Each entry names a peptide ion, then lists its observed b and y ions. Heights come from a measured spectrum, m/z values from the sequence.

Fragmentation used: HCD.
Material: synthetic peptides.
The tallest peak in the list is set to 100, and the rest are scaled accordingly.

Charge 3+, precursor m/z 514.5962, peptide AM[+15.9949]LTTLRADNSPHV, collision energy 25
118.086 1 y1
219.080 26 b2
255.145 1 y2
332.164 5 b3
352.198 2 y3
402.226 1 b7(2+)
433.212 1 b4
437.744 1 b8(2+)
439.230 1 y4
448.223 1 y8(2+)
495.258 1 b9(2+)
504.765 3 y9(2+)
534.259 1 b5
552.279 1 b10(2+)
553.273 2 y5
555.289 11 y10(2+)
595.795 1 b11(2+)
605.812 44 y11(2+)
644.322 1 b12(2+)
647.343 1 b6
662.354 100 y12(2+)
668.300 1 y6
712.851 1 b13(2+)
735.872 4 y13(2+)
739.337 1 y7

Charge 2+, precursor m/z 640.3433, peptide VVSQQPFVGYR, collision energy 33
175.119 8 y1
199.144 23 b2
286.176 4 b3
338.182 2 y2
369.700 3 y6(2+)
395.204 18 y3
414.235 3 b4
433.730 1 y7(2+)
494.272 6 y4
497.759 1 y8(2+)
541.275 1 y9(2+)
542.293 4 b5
590.809 1 y10(2+)
641.341 5 y5
738.393 100 y6
786.414 1 b7
866.452 16 y7
885.483 1 b8
994.510 5 y8
1081.542 36 y9
1180.611 2 y10

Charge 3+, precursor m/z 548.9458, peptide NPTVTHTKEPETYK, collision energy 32
147.113 27 y1
212.103 22 b2
310.176 18 y2
313.151 3 b3
319.163 44 y5(2+)
376.190 3 b7(2+)
411.224 25 y3
412.219 6 b4
447.732 15 y7(2+)
498.256 23 y8(2+)
513.267 1 b5
540.266 11 y4
566.785 39 y9(2+)
617.309 76 y10(2+)
617.807 43 b11(2+)
637.319 100 y5
666.843 64 y11(2+)
717.367 100 y12(2+)
751.373 1 b7
765.894 33 y13(2+)
766.362 49 y6
894.457 18 y7
995.504 15 y8
1008.511 1 b9
1132.563 3 y9
1233.611 3 y10
1234.606 2 b11

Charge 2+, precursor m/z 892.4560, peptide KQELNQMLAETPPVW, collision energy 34
205.097 6 y1
257.161 1 b2
304.166 4 y2
386.203 2 b3
401.218 17 y3
436.718 1 b7(2+)
493.260 1 b8(2+)
498.271 100 y4
528.779 1 b9(2+)
593.300 1 b10(2+)
599.319 3 y5
613.330 2 b5
643.824 1 b11(2+)
692.350 1 b12(2+)
741.389 5 b6
790.411 1 b14(2+)
872.429 7 b7
985.514 8 b8
1056.551 4 b9
1185.593 4 b10
1286.641 6 b11

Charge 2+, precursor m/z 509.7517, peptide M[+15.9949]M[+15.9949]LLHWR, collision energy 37
175.119 54 y1
295.078 28 b2
306.174 8 y4(2+)
361.198 63 y2
362.716 7 y5(2+)
408.162 11 b3
436.234 7 y6(2+)
498.257 100 y3
521.246 1 b4
611.341 95 y4
724.425 87 y5
871.461 4 y6

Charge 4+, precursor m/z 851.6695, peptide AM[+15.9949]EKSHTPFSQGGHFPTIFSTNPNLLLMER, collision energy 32
175.119 23 y1
219.080 6 b2
304.162 9 y2
348.122 4 b3
401.182 3 b7(2+)
435.202 24 y3
493.279 44 y8(2+)
504.561 2 b14(3+)
523.242 3 b9(2+)
548.286 54 y4
550.300 7 y9(2+)
563.249 3 b5
585.935 3 b16(3+)
619.618 14 b17(3+)
644.340 2 y11(2+)
657.312 7 b18(3+)
659.298 3 b12(2+)
661.370 51 y5
700.308 7 b6
735.346 5 b20(3+)
756.338 15 b14(2+)
774.454 36 y6
801.356 18 b7
829.873 31 b15(2+)
878.399 4 b16(2+)
888.497 24 y7
928.923 14 b17(2+)
985.550 100 y8
1058.999 13 b19(2+)
1062.533 4 y28(3+)
1099.593 18 y9
1102.515 5 b20(2+)
1111.545 5 y29(3+)
1200.641 7 y10
1210.060 10 b22(2+)
1287.673 6 y11

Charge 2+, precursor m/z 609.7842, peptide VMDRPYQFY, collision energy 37
182.081 63 y1
231.116 13 b2
329.150 33 y2
346.143 3 b3
381.684 3 b6(2+)
445.713 3 b7(2+)
502.244 34 b4
519.247 2 b8(2+)
599.297 4 b5
717.324 2 y5
762.360 51 b6
873.425 16 y6
890.419 100 b7
988.452 41 y7
1037.487 7 b8
1119.493 28 y8

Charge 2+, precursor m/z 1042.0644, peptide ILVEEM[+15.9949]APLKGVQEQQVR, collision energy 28
175.119 19 y1
227.175 16 b2
402.246 6 y3
530.305 22 y4
659.347 6 y5
731.364 7 b6
750.404 30 y13(2+)
787.406 19 y6
802.401 37 b7
814.925 34 y14(2+)
879.446 31 y15(2+)
928.980 36 y16(2+)
943.496 85 y8
985.522 8 y17(2+)
1071.591 20 y9
1140.633 5 b10
1281.727 100 y11
1352.765 25 y12
1499.800 5 y13

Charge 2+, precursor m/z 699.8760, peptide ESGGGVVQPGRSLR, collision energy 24
288.203 2 y2
375.235 5 y3
388.146 2 b5
407.238 5 y7(2+)
456.772 3 y8(2+)
487.215 8 b6
586.283 5 b7
591.839 6 y12(2+)
635.355 100 y13(2+)
685.410 12 y6
714.342 11 b8
813.469 4 y7
1024.517 3 b11
1224.633 13 b13

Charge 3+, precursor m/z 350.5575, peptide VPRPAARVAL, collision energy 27
132.102 1 y1
197.128 1 b2
203.139 1 y2
261.163 1 b5(2+)
302.207 1 y3
349.221 1 y7(2+)
353.230 1 b3
374.732 1 b7(2+)
424.267 1 b8(2+)
427.272 2 y8(2+)
458.309 1 y4
459.785 1 b9(2+)
475.798 100 y9(2+)
521.319 1 b5
529.346 1 y5
600.383 1 y6
697.436 6 y7

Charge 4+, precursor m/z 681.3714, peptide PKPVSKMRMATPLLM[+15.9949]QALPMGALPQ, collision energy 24
147.076 30 y1
226.155 6 b2
244.129 100 y2
357.213 2 y3
442.246 3 b12(3+)
517.635 3 b14(3+)
566.647 5 b15(3+)
609.333 17 b16(3+)
614.339 3 b11(2+)
616.312 1 y6
633.012 37 b17(3+)
670.707 13 b18(3+)
703.058 3 b19(3+)
713.365 28 y7
719.407 4 b13(2+)
746.738 2 b20(3+)
765.745 7 b21(3+)
775.949 10 b14(2+)
789.424 13 b22(3+)
826.449 6 y8
827.119 6 b23(3+)
849.467 6 b15(2+)
897.486 2 y9
913.496 3 b16(2+)
949.015 19 b17(2+)
1005.557 23 b18(2+)
1183.633 14 b22(2+)

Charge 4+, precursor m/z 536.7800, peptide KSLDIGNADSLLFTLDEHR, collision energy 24
186.087 4 y4(3+)
385.693 9 y6(2+)
400.219 11 b8(2+)
444.245 57 b4
459.227 50 y7(2+)
472.909 7 y12(3+)
515.769 78 y8(2+)
556.247 14 y4
557.329 38 b5
572.311 29 y9(2+)
614.351 30 b6
615.828 83 y10(2+)
669.331 20 y5
673.341 100 y11(2+)
708.859 42 y12(2+)
728.394 48 b7
765.881 18 y13(2+)
770.379 33 y6
794.392 12 y14(2+)
917.448 41 y7
1001.490 7 b10
1030.532 11 y8

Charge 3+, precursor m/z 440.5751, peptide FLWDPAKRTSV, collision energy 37
118.086 2 y1
205.118 1 y2
261.160 3 b2
295.685 1 y5(2+)
331.203 3 y6(2+)
379.730 52 y7(2+)
437.243 4 y8(2+)
462.267 8 y4
507.780 2 b8(2+)
530.283 2 y9(2+)
586.825 1 y10(2+)
590.362 24 y5
661.399 39 y6
758.452 100 y7
873.479 12 y8
1059.558 1 y9

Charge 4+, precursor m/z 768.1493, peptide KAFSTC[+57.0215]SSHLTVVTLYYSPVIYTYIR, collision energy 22
175.119 5 y1
200.139 2 b2
288.203 3 y2
358.192 1 y5(2+)
414.734 4 y6(2+)
451.266 8 y3
507.257 2 b14(3+)
512.795 100 y8(2+)
535.287 2 b5
544.952 5 b15(3+)
552.314 15 y4
556.311 36 y9(2+)
599.306 20 b16(3+)
610.790 2 b11(2+)
637.843 5 y10(2+)
653.661 14 b17(3+)
660.324 5 b12(2+)
682.672 34 b18(3+)
709.858 10 b13(2+)
715.377 48 y5
719.374 4 y11(2+)
748.045 6 b20(3+)
760.382 30 b14(2+)
763.416 6 y19(3+)
785.740 4 b21(3+)
816.924 50 b15(2+)
828.461 33 y6
898.456 81 b16(2+)
927.530 9 y7
957.486 3 y24(3+)
979.988 29 b17(2+)
1023.504 38 b18(2+)
1024.583 64 y8
1111.615 19 y9
1121.564 7 b20(2+)
1274.678 7 y10
1437.741 2 y11